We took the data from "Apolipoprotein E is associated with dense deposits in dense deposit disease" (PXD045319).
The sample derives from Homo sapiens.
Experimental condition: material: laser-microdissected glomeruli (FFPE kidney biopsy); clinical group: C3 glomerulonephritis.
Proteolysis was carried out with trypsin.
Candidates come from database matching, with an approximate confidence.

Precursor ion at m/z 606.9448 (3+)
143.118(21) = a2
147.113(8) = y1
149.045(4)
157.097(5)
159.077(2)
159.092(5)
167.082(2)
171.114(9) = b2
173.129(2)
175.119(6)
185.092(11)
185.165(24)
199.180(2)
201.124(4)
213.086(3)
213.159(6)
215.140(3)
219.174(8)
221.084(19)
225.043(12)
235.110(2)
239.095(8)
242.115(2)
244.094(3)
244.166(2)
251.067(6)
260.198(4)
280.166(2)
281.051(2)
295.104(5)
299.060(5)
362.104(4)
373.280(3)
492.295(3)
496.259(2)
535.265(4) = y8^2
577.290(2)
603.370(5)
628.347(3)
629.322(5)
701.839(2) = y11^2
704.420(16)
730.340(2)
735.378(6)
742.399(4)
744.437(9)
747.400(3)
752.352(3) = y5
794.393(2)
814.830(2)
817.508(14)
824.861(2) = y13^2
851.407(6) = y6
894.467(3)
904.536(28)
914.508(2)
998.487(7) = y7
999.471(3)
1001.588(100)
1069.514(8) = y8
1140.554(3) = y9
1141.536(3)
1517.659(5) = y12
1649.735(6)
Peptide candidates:
#1 AVMDDFAAFVE[Methyl]K[Methyl]C[Carbamidomethyl]C[Carbamidomethyl]K 50%
#2 AVMDDFAAFVEK[Methyl]C[Carbamidomethyl]C[Carbamidomethyl]K[Methyl] 30%
Localization is not certain.
Species: Homo sapiens
Measured neutral mass: 1817.813 Da